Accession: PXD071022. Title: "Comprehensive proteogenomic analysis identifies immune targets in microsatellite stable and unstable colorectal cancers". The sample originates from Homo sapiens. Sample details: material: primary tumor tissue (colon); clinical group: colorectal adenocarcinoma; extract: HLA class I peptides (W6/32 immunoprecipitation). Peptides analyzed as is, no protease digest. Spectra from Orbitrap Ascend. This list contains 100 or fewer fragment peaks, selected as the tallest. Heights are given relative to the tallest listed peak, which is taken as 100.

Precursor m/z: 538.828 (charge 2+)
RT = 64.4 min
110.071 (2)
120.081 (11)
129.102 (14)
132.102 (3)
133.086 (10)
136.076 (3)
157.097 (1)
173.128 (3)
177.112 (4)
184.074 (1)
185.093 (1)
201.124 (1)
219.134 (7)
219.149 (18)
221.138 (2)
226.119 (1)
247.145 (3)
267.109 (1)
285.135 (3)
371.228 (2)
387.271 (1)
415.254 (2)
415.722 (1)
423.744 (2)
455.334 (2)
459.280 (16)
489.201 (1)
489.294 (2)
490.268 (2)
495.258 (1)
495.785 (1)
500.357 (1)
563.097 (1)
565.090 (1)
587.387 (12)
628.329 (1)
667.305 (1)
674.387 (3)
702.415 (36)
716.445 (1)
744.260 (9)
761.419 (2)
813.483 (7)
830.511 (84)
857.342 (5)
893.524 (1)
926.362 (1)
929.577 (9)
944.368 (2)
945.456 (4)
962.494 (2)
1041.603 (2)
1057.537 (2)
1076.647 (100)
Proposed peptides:
#1 FVKDSIRLV, 99%
Elemental formula: C50H85N13O13
Calculated mass: 1075.6390 Da
Share of listed intensity explained: 71%
Backbone bonds with an ion: 7 of 8
From protein: Protein transport protein Sec61 subunit gamma (SEC61G, P60059)
Taxon: Homo sapiens
Residues whose order the peaks leave open: L8-V9
Labelled peaks:
1076.647	precursor
830.511	y7
702.415	y6
219.149	a2
587.387	y5
120.081	imm. F
929.577	y8
813.483	y7-NH3
247.145	b2
173.128	internal SI-CO
423.744	b7(2+)
490.268	b4
387.271	y3
201.124	internal SI
500.357	y4